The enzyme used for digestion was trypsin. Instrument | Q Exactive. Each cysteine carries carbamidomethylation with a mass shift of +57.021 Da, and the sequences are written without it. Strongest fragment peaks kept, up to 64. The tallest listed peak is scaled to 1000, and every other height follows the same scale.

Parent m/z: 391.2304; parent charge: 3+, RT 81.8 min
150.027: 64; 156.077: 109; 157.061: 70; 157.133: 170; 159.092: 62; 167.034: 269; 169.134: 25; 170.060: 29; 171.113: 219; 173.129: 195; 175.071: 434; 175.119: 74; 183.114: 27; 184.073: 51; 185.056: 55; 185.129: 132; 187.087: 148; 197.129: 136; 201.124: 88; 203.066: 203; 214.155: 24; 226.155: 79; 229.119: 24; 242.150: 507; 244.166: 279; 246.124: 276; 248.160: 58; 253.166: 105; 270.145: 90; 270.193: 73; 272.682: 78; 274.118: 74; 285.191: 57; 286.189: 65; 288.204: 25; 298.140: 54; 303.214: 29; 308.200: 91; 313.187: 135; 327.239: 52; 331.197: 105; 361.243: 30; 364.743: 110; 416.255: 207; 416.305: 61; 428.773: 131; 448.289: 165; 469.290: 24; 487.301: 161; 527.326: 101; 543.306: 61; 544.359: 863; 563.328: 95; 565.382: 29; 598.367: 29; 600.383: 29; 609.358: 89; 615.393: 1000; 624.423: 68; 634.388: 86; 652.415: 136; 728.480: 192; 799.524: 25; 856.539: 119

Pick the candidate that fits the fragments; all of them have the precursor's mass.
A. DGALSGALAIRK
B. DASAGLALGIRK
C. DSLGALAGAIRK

Result: C, DSLGALAGAIRK. Per candidate, the matched b and y ions number 4 for A, 2 for B and 11 for C.

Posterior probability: 99%
Fragment assignments: 615.39: y_6, 544.36: y_5, 242.15: int. LGA, 175.07: a_2, 171.11: int. LG, 203.07: b_2, 173.13: int. SL-CO, 728.48: y_7, 157.13: int. AL-CO, 313.19: int. GALA, 185.13: int. AL, 428.77: y_9^2, 856.54: y_9, 364.74: y_7^2, 527.33: y_5-NH3, 308.20: y_6^2, 201.12: int. SL, 272.68: y_5^2, 270.19: int. IR, 286.19: y_2-NH3, 185.06: b_2-H2O, 298.14: b_3-H2O, 598.37: y_6-NH3, 303.21: y_2, 183.11: int. SL-H2O, 799.52: y_8